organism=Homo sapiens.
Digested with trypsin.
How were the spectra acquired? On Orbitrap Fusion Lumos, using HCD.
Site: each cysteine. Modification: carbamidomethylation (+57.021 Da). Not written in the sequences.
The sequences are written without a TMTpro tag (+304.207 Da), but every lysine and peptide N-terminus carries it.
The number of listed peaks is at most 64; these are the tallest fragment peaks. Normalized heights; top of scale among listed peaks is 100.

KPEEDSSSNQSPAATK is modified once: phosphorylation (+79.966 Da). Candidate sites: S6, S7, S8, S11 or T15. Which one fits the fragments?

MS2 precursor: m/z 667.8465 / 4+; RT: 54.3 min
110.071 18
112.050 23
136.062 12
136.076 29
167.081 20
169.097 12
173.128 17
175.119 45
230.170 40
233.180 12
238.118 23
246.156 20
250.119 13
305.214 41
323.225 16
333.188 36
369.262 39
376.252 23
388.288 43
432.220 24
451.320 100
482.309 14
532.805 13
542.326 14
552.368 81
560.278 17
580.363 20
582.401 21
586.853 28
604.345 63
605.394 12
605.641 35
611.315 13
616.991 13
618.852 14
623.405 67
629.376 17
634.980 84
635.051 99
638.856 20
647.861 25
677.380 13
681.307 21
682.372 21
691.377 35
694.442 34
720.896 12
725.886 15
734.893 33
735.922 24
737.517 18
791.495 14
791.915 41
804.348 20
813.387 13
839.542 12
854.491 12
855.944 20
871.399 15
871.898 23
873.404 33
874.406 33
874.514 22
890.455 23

The ions b8++ at 734.893, b9++ at 791.915 and b10++ at 855.944 fit S11 and not S8. Ion evidence (b7++ at 691.377, b8++ at 734.893 and b9++ at 791.915) fits S11, not S7. The signal assigned to y2 at 552.368, y3 at 623.405 and y4 at 694.442 is compatible with S11 and not with T15. The site is S11: KPEEDSSSNQS(+79.97)PAATK.

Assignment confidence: almost certain, 99%
Fragment annotation: tag ion = 305.214, b1++ = 369.262, y1 = 451.320, b3++ = 482.309, y2 = 552.368, b5++ = 604.345, y3-H2O = 605.394, y3 = 623.405, b6-H2O++ = 638.856, b6++ = 647.861, b7-H2O++ = 682.372, b7++ = 691.377, y4 = 694.442, b8-H2O++ = 725.886, b8++ = 734.893, b1 = 737.517, y5 = 791.495, b9++ = 791.915, b10++ = 855.944, b11-H3PO4++ = 890.455